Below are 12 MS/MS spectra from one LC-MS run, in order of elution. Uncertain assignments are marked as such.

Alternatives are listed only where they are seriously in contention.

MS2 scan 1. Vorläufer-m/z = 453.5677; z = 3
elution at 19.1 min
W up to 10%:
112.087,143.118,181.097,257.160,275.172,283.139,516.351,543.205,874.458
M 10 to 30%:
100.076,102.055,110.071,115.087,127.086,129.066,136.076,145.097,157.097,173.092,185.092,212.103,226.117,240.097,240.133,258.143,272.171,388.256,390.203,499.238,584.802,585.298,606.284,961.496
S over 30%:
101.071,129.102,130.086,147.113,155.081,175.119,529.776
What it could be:
1. ATQPSENDKLQK, 0.99
Ions assigned:
y(1)	147.11
y(2)	275.17
y(3)	388.26
y(4)	516.35
y(7)	874.46
y(8)	961.50
y(9) 2+	529.78
b(2)	173.09
y(1)-H2O	129.10
y(1)-NH3	130.09
y(2)-H2O	257.16
y(2)-NH3	258.14
y(10)-H2O 2+	584.80
y(10)-NH3 2+	585.30
b(2)-H2O	155.08
b(3)-H2O	283.14
a(2)	145.10
internal PSEND	543.21
imm Q	101.07
imm E	102.06

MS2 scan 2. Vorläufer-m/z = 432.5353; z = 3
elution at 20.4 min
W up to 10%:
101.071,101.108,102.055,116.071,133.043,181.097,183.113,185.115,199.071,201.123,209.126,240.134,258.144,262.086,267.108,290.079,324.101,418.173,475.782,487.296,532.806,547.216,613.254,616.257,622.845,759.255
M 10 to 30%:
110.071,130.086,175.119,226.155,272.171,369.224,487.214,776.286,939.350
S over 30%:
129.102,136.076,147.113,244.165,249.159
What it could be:
1. LYC(+57.02)EKENDPK, 0.60
2. none of these, 0.40
Ions assigned:
y(1)	147.11
y(2)	244.17
y(1)-H2O	129.10
y(1)-NH3	130.09
y(2)-H2O	226.16
a(2)	249.16
internal EK-H2O	240.13
internal EK	258.14
internal C(+57.02)E-CO	262.09
internal C(+57.02)E	290.08
internal YC(+57.02)	324.10
internal C(+57.02)EK	418.17
internal KEND	487.21
internal C(+57.02)EKE	547.22
imm K	101.11
imm E	102.06
imm C(cam)	133.04
imm Y	136.08

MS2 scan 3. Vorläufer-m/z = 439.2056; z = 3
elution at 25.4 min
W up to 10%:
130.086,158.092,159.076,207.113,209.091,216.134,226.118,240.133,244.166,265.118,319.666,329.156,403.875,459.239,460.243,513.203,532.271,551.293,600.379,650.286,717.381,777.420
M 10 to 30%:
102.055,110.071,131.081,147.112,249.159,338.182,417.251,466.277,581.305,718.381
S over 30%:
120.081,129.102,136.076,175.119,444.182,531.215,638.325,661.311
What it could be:
1. RGDDSFGDKYR, 0.99
Ions assigned:
y(1)	175.12
y(2)	338.18
y(3)	466.28
y(4)	581.31
y(5)	638.33
y(5) 2+	319.67
b(3)	329.16
b(4)	444.18
b(5)	531.22
y(1)-NH3	158.09
b(5)-H2O	513.20
imm F	120.08
imm Y	136.08

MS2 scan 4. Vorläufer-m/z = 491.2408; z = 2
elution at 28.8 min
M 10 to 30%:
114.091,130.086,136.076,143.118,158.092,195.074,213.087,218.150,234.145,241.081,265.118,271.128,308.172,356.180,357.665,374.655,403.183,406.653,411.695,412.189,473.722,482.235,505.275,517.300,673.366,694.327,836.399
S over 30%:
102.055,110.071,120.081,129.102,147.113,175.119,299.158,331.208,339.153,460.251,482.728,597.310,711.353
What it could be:
1. TPEGHGEVR, 0.90
Ions assigned:
y(1)	175.12
y(4)	460.25
y(5)	597.31
y(5) 2+	299.16
y(1)-NH3	158.09
p-H2O 2+	482.24
p-NH3 2+	482.73
imm E	102.06
imm H	110.07

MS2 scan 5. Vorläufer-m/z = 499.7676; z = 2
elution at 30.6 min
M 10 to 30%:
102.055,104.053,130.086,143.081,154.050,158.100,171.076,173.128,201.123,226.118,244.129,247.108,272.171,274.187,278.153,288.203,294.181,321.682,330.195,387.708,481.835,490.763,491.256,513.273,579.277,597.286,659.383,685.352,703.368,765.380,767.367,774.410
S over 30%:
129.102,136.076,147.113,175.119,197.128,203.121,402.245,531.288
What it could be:
1. (-17.03)-QLDKEQVR, 0.99
Ions assigned:
y(1)	175.12
y(2)	274.19
y(3)	402.25
y(4)	531.29
y(5)	659.38
y(5) 2+	330.20
y(6)	774.41
y(6) 2+	387.71
b(5)	597.29
y(4)-H2O	513.27
y(5)-NH3 2+	321.68
b(5)-H2O	579.28
a(2)	197.13
p-H2O 2+	490.76
p-NH3 2+	491.26
internal DK	244.13
imm E	102.06

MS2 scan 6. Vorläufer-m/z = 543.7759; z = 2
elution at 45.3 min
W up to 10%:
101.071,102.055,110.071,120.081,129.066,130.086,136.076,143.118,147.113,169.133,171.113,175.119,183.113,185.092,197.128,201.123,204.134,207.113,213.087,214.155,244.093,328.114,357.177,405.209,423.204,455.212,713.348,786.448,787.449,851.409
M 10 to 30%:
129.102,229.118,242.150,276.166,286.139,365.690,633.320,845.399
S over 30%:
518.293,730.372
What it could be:
1. AGLDPDLETR, 0.99
Ions assigned:
y(1)	175.12
y(2)	276.17
y(3)	405.21
y(4)	518.29
y(5)	633.32
y(6)	730.37
y(6) 2+	365.69
y(7)	845.40
y(7) 2+	423.20
b(2)	129.07
b(3)	242.15
b(4)	357.18
y(6)-NH3	713.35
a(2)	101.07
a(3)	214.16
internal GL-CO	143.12
internal GL	171.11
internal DP-CO	185.09
internal LD-CO	201.12
internal DP	213.09
internal LD	229.12
internal GLD	286.14
internal DPD	328.11
internal PDLE	455.21
imm E	102.06

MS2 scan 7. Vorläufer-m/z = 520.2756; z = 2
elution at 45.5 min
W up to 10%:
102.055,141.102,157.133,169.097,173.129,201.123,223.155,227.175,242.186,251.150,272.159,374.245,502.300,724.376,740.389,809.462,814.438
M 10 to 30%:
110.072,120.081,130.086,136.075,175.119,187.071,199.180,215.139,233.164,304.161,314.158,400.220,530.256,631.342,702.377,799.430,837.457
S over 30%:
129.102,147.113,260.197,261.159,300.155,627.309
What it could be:
1. ADLLPPEER, 0.99
Ions assigned:
y(1)	175.12
y(2)	304.16
y(4)	530.26
y(5)	627.31
y(5) 2+	314.16
y(6)	740.39
b(2)	187.07
b(3)	300.16
a(3)	272.16
imm E	102.06

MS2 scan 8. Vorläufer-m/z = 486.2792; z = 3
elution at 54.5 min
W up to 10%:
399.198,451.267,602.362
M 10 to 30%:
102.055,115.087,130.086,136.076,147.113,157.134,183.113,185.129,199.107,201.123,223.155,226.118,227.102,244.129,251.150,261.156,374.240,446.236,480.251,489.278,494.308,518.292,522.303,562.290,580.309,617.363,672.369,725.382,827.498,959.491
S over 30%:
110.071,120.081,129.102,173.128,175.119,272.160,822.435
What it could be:
1. ISAILHPSTYLNK, 0.99
Ions assigned:
y(1)	147.11
y(2)	261.16
y(3)	374.24
y(6)	725.38
y(7)	822.44
y(8)	959.49
y(8) 2+	480.25
y(12) 2+	672.37
b(2)	201.12
b(3)	272.16
y(1)-H2O	129.10
y(1)-NH3	130.09
y(2)-NH3	244.13
b(2)-H2O	183.11
a(2)	173.13
internal AI-CO	157.13
internal AI	185.13
internal LH-CO	223.16
internal LH	251.15
internal PSTYL	562.29
imm H	110.07
imm Y	136.08

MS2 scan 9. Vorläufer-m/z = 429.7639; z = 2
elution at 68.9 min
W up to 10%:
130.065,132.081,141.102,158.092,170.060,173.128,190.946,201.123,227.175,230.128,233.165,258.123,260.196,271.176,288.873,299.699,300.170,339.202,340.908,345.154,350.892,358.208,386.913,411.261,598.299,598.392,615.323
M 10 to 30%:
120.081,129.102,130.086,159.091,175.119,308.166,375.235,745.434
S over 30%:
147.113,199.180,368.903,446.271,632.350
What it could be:
1. LLWASLR, 0.99
Ions assigned:
y(1)	175.12
y(3)	375.24
y(4)	446.27
y(5)	632.35
y(6)	745.43
b(2)	227.18
y(1)-NH3	158.09
y(2)-NH3	271.18
y(3)-NH3	358.21
y(5)-NH3	615.32
y(5)-NH3 2+	308.17
a(2)	199.18
internal SL-CO	173.13
internal SL	201.12
internal WA-CO	230.13
internal WA	258.12
internal LW	300.17
internal WAS	345.15
imm W	159.09

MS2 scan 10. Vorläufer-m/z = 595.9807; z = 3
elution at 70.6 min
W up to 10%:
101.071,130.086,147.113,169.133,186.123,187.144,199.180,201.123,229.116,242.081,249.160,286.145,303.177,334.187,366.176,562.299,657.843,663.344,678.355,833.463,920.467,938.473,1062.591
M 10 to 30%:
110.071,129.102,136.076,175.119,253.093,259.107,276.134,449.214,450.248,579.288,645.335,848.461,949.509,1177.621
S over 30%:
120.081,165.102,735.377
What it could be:
1. FQPVHDLTIGVEFGAR, 0.99
Ions assigned:
y(1)	175.12
y(3)	303.18
y(4)	450.25
y(5)	579.29
y(6)	678.36
y(7)	735.38
y(8)	848.46
y(9)	949.51
y(10)	1062.59
y(11)	1177.62
y(12) 2+	657.84
b(2)	276.13
b(8)	938.47
b(2)-NH3	259.11
b(8)-H2O	920.47
internal DL-CO	201.12
internal DL	229.12
internal HD	253.09
internal PVH	334.19
internal HDL	366.18
internal PVHD	449.21
internal PVHDL	562.30
internal PVHDLT	663.34
imm Q	101.07
imm H	110.07
imm F	120.08

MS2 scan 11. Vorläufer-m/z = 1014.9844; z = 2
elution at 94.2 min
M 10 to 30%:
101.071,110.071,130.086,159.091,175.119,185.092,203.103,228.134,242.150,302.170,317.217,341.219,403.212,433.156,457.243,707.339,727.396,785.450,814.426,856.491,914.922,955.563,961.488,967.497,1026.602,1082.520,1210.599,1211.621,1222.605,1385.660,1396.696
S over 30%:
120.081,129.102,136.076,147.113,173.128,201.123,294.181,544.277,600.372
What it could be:
1. SITTDDWKDFLYSYFK, 0.99
Ions assigned:
y(1)	147.11
y(2)	294.18
y(3)	457.24
y(4)	544.28
y(5)	707.34
y(7)	967.50
y(8)	1082.52
y(9)	1210.60
y(10)	1396.70
y(14) 2+	914.92
b(2)	201.12
b(3)	302.17
b(4)	403.21
y(1)-H2O	129.10
y(1)-NH3	130.09
a(2)	173.13
internal TT-H2O	185.09
internal TT	203.10
internal TTDD	433.16
imm F	120.08
imm Y	136.08
imm W	159.09
Looks chimeric with: LVQIEYALAAVAGGAPSVGIK/2 at m/z 1014.08, with y(3) 317.22, b(3) 341.22, y(6) 600.37, y(9) 785.45, y(10) 856.49

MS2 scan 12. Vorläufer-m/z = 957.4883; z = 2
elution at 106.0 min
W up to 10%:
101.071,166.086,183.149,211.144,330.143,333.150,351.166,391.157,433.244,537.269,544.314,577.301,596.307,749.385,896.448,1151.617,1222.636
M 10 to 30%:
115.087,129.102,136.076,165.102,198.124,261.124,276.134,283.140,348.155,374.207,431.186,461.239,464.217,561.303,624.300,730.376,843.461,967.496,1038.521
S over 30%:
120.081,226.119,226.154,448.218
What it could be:
1. FASAAKEGATKFGSQASQK, 0.60
2. PDGIVEERRTVVDSEGR, 0.15
3. none of these, 0.25
Different peptides fit this precursor.
Ions assigned (top candidate):
y(4)	433.24
y(5)	561.30
b(5)	448.22
y(1)-H2O	129.10
b(12)-H2O 2+	596.31
imm Q	101.07
imm F	120.08

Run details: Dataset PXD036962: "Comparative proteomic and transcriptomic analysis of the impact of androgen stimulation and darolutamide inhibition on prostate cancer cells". Source organism: Homo sapiens. VCaP cells lysed in 5% SDS, trypsin digestion (S-trap), high-pH reverse phase fractionation into 6 fractions, 2 h nanoLC-MS/MS on Q Exactive Plus, label-free quantification with MaxQuant. Recorded for this sample: strain: VCaP; material: prostate cancer cell line. The peptides result from digestion with trypsin. How were the spectra acquired? On Q Exactive Plus, using HCD.